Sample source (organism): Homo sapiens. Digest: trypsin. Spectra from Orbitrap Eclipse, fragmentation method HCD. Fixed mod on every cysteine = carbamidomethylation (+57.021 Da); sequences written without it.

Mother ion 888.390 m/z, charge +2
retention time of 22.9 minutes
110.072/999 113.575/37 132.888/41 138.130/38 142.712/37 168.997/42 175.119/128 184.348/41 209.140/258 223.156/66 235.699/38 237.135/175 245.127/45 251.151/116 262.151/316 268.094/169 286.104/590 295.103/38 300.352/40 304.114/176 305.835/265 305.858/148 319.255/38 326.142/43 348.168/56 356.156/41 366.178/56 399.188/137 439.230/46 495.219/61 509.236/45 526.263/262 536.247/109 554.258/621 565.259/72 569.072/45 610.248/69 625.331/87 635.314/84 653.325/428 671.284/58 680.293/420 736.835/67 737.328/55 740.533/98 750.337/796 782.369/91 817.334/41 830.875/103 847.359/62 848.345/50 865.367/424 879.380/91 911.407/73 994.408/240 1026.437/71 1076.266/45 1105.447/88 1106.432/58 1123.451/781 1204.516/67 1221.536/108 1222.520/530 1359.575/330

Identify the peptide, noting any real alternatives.
DSTIHVEEN(deam)GQSSESR
Match confidence: 0.99
Could also be: none close

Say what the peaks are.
{"imm H": 110.072, "y1": 175.119, "HV-CO internal": 209.140, "IH-CO internal": 223.156, "HV internal": 237.135, "y2-NH3": 245.127, "IH internal": 251.151, "y2": 262.151, "b3-H2O": 286.104, "b3": 304.114, "HVE-H2O internal": 348.168, "HVE internal": 366.178, "b4-H2O": 399.188, "STIH internal": 439.230, "HVEE internal": 495.219, "a5": 526.263, "b5-H2O": 536.247, "b5": 554.258, "y5": 565.259, "a6": 625.331, "b6-H2O": 635.314, "b6": 653.325, "y12-H2O++": 671.284, "y12++": 680.293, "y13++": 736.835, "y7": 750.337, "b7": 782.369, "y15++": 830.875, "y8-H2O": 847.359, "y8-NH3": 848.345, "y8": 865.367, "precursor-H2O++": 879.380, "b8": 911.407, "y9": 994.408, "b9": 1026.437, "y10-H2O": 1105.447, "y10-NH3": 1106.432, "y10": 1123.451, "y11-H2O": 1204.516, "y11": 1222.520, "y12": 1359.575}

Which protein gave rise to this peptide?
Pancreatic secretory granule membrane major glycoprotein GP2 (GP2, P55259), residues 427 to 442.

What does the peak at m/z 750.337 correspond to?
m/z 750.337, ion y7, the last 7 residues (GQSSESR), charge 1+.

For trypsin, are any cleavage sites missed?
Missed cleavages: none.

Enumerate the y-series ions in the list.
y1, y2, y5, y7, y8, y9, y10, y11, y12, y13 and y15.